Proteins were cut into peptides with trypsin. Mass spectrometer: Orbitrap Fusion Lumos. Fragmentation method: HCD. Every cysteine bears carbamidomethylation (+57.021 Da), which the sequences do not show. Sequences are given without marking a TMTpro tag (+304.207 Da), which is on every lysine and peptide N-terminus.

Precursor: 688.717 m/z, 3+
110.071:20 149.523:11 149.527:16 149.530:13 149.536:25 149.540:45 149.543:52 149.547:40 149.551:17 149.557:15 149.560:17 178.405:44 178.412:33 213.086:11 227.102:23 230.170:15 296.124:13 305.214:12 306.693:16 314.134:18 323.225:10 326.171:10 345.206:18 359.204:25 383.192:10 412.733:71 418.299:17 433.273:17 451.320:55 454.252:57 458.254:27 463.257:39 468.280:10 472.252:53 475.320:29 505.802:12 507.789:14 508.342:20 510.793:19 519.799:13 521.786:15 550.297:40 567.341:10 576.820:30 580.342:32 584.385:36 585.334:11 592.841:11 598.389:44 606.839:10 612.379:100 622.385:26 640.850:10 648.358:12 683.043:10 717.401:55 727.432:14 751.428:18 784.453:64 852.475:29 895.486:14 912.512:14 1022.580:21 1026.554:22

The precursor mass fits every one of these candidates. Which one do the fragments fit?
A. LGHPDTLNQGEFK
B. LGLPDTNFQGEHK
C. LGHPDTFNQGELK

Answer: A

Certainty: confident
Explained peaks: 110.071 imm H | 213.086 PD internal | 296.124 PDT-H2O internal | 305.214 tag ion | 306.693 b(3)++ | 314.134 PDT internal | 412.733 b(5)++ | 418.299 b(1) | 451.320 y(1) | 454.252 b(6)-H2O++ | 463.257 b(6)++ | 475.320 b(2) | 510.793 b(7)-H2O++ | 519.799 b(7)++ | 576.820 b(8)++ | 584.385 a(3) | 598.389 y(2) | 612.379 b(3) | 640.850 b(9)++ | 683.043 parent-NH3+++ | 727.432 y(3) | 784.453 y(4) | 895.486 y(5)-NH3 | 912.512 y(5) | 1026.554 y(6)